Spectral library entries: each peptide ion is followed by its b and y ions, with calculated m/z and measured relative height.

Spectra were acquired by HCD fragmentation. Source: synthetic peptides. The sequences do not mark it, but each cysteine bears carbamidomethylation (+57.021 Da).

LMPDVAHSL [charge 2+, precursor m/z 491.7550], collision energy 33
```
'110.071','186' "immonium H"
'132.102','73' "y1"
'219.134','181' "y2"
'245.132','182' "b2"
'356.193','570' "y3"
'369.693','1000' "y7++"
'427.230','223' "y4"
'435.213','26' "y8++"
'526.298','293' "y5"
'641.325','475' "y6"
'738.378','988' "y7"
'869.419','22' "y8"
```

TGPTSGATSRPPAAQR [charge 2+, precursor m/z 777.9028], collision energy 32
```
'175.119','675' "y1"
'256.129','79' "b3"
'357.177','97' "b4"
'444.209','82' "b5"
'556.302','86' "y11++"
'599.818','134' "y12++"
'639.357','1000' "y6"
'727.379','107' "y15++"
'916.448','502' "b10"
'1181.591','237' "b13"
'1252.628','91' "b14"
'1380.687','364' "b15"
```

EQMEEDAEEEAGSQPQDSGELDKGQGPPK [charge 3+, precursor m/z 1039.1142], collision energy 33
```
'244.166','117' "y2"
'258.108','855' "b2"
'341.218','577' "y3"
'389.149','170' "b3"
'398.240','590' "y4"
'583.320','463' "y6"
'606.815','162' "y12++"
'664.328','107' "y13++"
'711.415','544' "y7"
'776.884','1000' "y15++"
'826.442','144' "y8"
'912.940','206' "y18++"
'939.526','183' "y9"
'948.458','359' "y19++"
'1077.501','154' "y21++"
'1125.590','248' "y11"
'1142.022','138' "y22++"
'1177.541','134' "y23++"
'1212.622','543' "y12"
'1327.649','257' "y13"
'1552.760','746' "y15"
```

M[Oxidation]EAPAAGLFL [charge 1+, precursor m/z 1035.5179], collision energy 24
```
'277.085','46' "b2"
'279.170','7' "y2"
'348.122','139' "b3"
'445.175','14' "b4"
'449.276','4' "y4"
'516.212','176' "b5"
'520.313','29' "y5"
'587.249','326' "b6"
'591.350','4' "y6"
'644.271','159' "b7"
'688.403','1000' "y7"
'757.355','707' "b8"
'759.440','203' "y8"
'888.483','4' "y9"
'904.423','516' "b9"
```

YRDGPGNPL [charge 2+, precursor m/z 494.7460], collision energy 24
```
'132.102','6' "y1"
'229.155','956' "y2"
'320.172','15' "b2"
'343.198','15' "y3"
'380.672','67' "b7++"
'429.199','110' "b8++"
'435.199','7' "b3"
'492.220','14' "b4"
'497.272','8' "y5"
'554.293','3' "y6"
'589.273','4' "b5"
'646.294','54' "b6"
'669.320','8' "y7"
'760.337','1000' "b7"
'825.421','4' "y8"
```